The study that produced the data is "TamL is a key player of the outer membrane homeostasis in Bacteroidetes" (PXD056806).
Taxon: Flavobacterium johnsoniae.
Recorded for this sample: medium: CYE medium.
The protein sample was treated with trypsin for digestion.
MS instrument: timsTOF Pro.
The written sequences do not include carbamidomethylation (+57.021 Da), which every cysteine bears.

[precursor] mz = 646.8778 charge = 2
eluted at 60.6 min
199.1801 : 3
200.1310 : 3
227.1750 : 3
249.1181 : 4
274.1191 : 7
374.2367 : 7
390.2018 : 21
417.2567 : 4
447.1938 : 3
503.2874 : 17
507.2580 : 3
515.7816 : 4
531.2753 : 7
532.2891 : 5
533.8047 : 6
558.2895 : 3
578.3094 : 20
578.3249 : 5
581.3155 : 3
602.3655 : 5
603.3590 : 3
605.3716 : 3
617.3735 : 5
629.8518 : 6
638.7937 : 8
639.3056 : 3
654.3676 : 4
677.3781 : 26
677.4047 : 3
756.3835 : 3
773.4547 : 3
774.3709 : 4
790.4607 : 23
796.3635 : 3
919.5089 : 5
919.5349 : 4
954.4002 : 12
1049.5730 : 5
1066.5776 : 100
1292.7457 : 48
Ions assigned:
578.31 → y5
677.38 → y6
790.46 → y7
919.51 → y8
1066.58 → y9
227.18 → b2
374.24 → b3
503.29 → b4
773.45 → y7-NH3
199.18 → a2
1292.75 → precursor
390.20 → int(IFE)
Likeliest peptide: LIFEIVSTDKK
Estimated probability: 99%
Precursor error: +1.8 ppm; Matched intensity: 68%